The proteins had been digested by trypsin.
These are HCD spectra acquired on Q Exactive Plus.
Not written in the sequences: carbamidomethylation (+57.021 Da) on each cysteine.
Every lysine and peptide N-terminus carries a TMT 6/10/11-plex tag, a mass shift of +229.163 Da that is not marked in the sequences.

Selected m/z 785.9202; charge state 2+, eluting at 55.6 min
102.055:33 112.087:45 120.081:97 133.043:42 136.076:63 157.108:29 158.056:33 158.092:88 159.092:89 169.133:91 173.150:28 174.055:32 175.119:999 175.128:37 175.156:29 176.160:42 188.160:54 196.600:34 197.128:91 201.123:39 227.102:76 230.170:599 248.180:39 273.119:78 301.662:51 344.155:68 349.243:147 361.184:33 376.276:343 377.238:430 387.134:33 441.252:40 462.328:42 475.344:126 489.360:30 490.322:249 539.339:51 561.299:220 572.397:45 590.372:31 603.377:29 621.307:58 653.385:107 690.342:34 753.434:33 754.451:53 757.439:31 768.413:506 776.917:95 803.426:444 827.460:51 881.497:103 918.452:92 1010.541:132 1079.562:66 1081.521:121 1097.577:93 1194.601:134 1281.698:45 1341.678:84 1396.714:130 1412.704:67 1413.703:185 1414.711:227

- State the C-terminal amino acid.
  R, arginine.

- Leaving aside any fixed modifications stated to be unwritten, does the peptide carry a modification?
  No, none.

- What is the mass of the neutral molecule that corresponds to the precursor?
  Result 1569.826 Da; calc: (m/z − 1.00728) × 2.

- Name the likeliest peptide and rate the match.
  FLYDIESLADR, 0.99

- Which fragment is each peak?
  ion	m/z
immonium E	102.055
immonium R-NH3	112.087
immonium F	120.081
immonium Y	136.076
y1-H2O	157.108
y1-NH3	158.092
y1	175.119
internal-SL	201.123
whole tag	230.170
y2-NH3	273.119
y3-NH3	344.155
a1	349.243
y3	361.184
b1	377.238
a2	462.328
b2	490.322
y5	561.299
b3	653.385
y6	690.342
b4	768.413
p-H2O^2	776.917
y7	803.426
b5	881.497
y8	918.452
b6	1010.541
b7-H2O	1079.562
y9	1081.521
b7	1097.577
y10	1194.601
b9	1281.698
b10	1396.714

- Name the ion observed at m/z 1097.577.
  The m/z 1097.577 peak is b7, meaning the first 7 residues (FLYDIES), charge 1+.

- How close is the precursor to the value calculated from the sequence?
  Theoretical m/z 785.9194; mass error +1.1 ppm.